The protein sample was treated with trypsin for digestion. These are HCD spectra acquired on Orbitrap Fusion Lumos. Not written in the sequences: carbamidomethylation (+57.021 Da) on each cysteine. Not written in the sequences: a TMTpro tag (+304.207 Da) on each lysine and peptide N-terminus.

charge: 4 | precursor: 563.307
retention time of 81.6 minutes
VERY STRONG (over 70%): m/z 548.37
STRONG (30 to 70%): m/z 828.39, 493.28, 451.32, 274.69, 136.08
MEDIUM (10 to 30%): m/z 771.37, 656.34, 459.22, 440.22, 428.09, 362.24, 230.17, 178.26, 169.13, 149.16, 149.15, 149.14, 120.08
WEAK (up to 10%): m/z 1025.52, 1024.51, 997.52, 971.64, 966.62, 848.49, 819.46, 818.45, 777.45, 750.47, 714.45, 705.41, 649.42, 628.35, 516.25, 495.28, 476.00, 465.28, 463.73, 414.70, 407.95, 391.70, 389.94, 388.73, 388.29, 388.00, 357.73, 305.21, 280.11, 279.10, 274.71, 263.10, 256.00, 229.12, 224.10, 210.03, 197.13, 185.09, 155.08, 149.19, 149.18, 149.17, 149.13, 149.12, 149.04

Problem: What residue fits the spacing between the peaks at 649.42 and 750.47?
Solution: The two peaks differ by 101.05; this matches threonine (T), residue mass 101.05.

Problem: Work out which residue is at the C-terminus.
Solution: Lysine, written K.

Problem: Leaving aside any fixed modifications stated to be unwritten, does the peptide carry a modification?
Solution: No, there is none to report.

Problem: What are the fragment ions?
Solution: y1 +K at 451.32, y2 +P at 548.37, y2 2+ at 274.69, y3 +T at 649.42, y4 +T at 750.47, b1 +G at 362.24, b2 +M at 493.28, b3 +Y at 656.34, b4 +D at 771.37, b5 +G at 828.39, b7 +PV at 1024.51, a2 at 465.28, a3 at 628.35, int(GP) at 155.08, int(PV-CO) at 169.13, int(PV) at 197.13, int(DL) at 229.12, int(FD) at 263.10, int(YD) at 279.10, int(PVFD) at 459.22, immonium F at 120.08, immonium Y at 136.08, whole tag at 305.21, b7 13C at 1025.52

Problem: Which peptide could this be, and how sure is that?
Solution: {"GMYDGPVFDLTTTPK": "99%"}